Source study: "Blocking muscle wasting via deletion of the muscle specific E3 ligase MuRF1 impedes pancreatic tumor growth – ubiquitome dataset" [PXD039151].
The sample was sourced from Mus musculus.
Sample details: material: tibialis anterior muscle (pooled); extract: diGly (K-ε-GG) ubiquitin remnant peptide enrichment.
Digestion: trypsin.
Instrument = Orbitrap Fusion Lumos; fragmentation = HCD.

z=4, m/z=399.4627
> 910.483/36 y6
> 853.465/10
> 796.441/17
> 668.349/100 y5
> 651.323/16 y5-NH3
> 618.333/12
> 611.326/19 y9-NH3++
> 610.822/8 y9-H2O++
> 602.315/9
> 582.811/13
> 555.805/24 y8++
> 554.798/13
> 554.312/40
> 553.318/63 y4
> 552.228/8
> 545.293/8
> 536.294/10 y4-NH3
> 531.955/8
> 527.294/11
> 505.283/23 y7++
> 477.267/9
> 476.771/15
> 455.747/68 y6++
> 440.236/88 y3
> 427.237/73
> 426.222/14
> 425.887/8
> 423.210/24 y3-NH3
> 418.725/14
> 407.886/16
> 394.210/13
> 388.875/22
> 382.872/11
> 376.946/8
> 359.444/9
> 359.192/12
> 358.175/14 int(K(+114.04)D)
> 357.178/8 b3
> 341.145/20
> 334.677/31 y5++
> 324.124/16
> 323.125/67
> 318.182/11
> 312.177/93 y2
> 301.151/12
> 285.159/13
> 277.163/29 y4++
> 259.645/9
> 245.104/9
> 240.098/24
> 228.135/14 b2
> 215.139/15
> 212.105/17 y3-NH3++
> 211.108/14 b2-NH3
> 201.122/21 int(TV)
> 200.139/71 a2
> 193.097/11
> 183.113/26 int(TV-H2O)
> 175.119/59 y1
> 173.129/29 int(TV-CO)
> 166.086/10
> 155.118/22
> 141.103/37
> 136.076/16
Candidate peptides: {"NLEQTVK(+114.04)DLQHR": 0.99}
Mods: a diglycine remnant of ubiquitin on K7 | Chemical formula: C66H111N23O23 | Monoisotopic mass: 1593.8223 Da | Matched intensity: 58% | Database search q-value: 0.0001 | Precursor neutral mass: 1593.822 Da